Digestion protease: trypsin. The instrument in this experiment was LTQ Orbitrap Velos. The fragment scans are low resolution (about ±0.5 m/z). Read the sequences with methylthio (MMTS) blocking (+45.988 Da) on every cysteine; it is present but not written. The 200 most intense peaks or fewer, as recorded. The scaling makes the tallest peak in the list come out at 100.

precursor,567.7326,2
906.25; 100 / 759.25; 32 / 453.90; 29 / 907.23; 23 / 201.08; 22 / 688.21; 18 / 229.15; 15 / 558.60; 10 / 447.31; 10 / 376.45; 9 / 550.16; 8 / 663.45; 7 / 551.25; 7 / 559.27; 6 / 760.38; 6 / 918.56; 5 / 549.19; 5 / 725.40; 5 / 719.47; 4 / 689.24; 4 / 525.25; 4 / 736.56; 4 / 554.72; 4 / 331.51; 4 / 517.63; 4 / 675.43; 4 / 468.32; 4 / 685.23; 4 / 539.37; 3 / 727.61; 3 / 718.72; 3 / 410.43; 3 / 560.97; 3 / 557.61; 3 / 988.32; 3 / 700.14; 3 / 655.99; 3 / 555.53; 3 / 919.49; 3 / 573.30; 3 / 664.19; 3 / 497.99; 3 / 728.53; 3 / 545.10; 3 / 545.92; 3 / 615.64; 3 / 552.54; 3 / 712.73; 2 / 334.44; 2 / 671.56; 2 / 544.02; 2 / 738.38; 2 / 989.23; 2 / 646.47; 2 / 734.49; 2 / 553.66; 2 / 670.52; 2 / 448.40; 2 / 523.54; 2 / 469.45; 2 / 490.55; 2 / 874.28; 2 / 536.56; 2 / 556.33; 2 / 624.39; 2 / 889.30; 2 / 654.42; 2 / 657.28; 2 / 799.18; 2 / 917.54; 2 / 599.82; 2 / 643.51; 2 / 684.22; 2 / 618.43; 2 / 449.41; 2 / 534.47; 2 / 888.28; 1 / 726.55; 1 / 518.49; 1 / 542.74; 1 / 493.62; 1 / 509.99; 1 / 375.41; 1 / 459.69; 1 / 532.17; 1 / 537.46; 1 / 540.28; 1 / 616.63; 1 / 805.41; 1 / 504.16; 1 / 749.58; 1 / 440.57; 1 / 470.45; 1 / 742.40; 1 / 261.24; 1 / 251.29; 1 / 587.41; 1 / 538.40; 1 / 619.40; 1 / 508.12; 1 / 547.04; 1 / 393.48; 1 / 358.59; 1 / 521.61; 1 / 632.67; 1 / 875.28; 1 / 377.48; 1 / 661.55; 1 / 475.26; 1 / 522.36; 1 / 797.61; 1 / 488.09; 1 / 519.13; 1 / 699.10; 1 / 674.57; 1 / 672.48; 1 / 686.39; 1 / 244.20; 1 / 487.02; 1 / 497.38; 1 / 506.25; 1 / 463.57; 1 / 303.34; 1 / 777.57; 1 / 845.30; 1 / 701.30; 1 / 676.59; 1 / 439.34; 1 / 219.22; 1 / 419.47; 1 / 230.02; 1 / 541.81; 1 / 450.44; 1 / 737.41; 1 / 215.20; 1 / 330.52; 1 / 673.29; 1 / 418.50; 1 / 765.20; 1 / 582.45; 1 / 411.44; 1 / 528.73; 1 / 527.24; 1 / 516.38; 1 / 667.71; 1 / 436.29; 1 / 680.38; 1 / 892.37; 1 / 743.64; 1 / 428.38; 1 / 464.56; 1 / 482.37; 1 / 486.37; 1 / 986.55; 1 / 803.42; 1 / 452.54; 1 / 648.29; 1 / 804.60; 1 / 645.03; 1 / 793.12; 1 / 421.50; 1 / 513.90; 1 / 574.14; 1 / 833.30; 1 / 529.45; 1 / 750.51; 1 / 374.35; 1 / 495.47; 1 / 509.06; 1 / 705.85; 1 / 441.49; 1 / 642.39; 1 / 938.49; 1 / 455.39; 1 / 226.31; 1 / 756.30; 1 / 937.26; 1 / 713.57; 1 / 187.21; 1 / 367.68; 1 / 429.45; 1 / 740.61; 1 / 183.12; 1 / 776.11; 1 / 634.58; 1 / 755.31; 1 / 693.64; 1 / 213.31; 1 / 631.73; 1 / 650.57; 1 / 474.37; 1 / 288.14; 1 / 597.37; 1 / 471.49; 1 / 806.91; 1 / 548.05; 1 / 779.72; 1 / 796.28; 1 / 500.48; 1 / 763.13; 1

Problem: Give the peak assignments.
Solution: a2 (201.08); b2 (229.15); b3 (376.45); b3 isotope (377.48); b4 (447.31); b4 isotope (448.40); y7 2+ (453.90); prec-H2O 2+ (558.60); y4 (573.30); y4 isotope (574.14); y5 (688.21); y5 isotope (689.24); b6 (725.40); b6 isotope (726.55); y6 (759.25); y6 isotope (760.38); y7 (906.25); y7 isotope (907.23); b8 (988.32); b8 isotope (989.23)

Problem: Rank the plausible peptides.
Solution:
#1 DIFADYCNK	confident

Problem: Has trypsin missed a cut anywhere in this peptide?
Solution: Count: 0.